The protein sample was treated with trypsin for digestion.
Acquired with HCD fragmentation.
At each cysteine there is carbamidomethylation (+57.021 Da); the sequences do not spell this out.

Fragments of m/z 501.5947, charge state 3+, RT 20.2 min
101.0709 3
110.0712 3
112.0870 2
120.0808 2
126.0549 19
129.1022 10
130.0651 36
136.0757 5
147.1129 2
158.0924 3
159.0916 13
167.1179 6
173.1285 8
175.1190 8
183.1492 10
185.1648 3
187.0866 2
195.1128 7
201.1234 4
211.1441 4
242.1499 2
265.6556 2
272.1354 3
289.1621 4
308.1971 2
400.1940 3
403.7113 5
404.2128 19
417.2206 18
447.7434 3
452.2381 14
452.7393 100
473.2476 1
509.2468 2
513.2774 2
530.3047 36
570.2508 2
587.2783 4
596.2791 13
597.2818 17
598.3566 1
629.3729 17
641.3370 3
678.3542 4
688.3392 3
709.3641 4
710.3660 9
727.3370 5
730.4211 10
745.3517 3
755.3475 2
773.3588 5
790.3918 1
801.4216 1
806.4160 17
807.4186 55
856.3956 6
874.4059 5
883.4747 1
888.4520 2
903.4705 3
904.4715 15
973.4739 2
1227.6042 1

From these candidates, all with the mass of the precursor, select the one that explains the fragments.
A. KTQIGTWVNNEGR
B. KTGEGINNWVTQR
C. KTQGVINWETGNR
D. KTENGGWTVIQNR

D (KTENGGWTVIQNR).

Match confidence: 99%
Peak labels:
101.0709 → immonium Q
112.0870 → immonium R-NH3
158.0924 → y1-NH3
159.0916 → immonium W
175.1190 → y1
265.6556 → y4(2+)
272.1354 → y2-NH3
289.1621 → y2
400.1940 → y3-NH3
417.2206 → y3
513.2774 → y4-NH3
530.3047 → y4
570.2508 → b6-NH3
587.2783 → b6
629.3729 → y5
730.4211 → y6
755.3475 → b7-H2O
773.3588 → b7
856.3956 → b8-H2O
874.4059 → b8
973.4739 → b9